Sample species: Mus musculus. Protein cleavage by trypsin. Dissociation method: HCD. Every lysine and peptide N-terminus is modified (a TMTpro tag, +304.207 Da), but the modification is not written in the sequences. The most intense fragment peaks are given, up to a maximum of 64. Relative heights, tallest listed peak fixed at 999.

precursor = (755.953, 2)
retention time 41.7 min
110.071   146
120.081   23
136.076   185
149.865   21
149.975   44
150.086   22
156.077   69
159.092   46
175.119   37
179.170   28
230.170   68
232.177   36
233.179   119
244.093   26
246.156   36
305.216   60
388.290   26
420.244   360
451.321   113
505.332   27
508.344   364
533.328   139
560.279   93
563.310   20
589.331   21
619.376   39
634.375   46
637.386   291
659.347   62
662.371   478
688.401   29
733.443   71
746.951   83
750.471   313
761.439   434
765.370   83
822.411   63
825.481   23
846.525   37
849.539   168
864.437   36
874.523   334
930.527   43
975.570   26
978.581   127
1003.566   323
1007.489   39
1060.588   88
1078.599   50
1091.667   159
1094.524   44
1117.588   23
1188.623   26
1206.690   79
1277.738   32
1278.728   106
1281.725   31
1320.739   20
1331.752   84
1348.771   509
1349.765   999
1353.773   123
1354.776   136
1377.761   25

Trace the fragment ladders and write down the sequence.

Since the precursor at m/z 755.953 has charge 2+, its neutral mass is 1509.891 Da.

y series from the C-terminal end, starting value H2O + H+ (19.018):
y1 451.321: +432.303 = K(+304.21)
y2 508.344: +57.023 = G
y3 637.386: +129.042 = E
y4 750.471: +113.085 = L/I
y5 849.539: +99.068 = V
y6 978.581: +129.042 = E
y7 1091.667: +113.086 = L/I
Subtract the last y ion from the whole peptide (MH+): 419.23 = D with the terminal +304.21

Reading the b ions from the N-terminus, with a proton (1.007) as the start:
b1 420.244: +419.237 = D with the terminal +304.21
b2 533.328: +113.084 = L/I
b3 662.371: +129.043 = E
b4 761.439: +99.068 = V
b5 874.523: +113.084 = L/I
b6 1003.566: +129.043 = E
b7 1060.588: +57.022 = G
Last b ion to whole peptide (MH+, less water): 432.30 = K(+304.21)

Calculated mass 1509.890 Da; matched peptide DIEVLEGK. The steps do not tell L from I, so the letters chosen there are not shown by the ladders.

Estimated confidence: secure, 99%
Interpreted peaks:
662.371  b3+
761.439  b4+
508.344  y2+
420.244  b1+
874.523  b5+
1003.566  b6+
750.471  y4+
637.386  y3+
849.539  y5+
1091.667  y7+
533.328  b2+
978.581  y6+
451.321  y1+
1060.588  b7+
746.951  p-H2O++
733.443  y4-NH3+
305.216  tag ion
634.375  a3+
619.376  y3-H2O+
846.525  a5+
505.332  a2+
975.570  a6+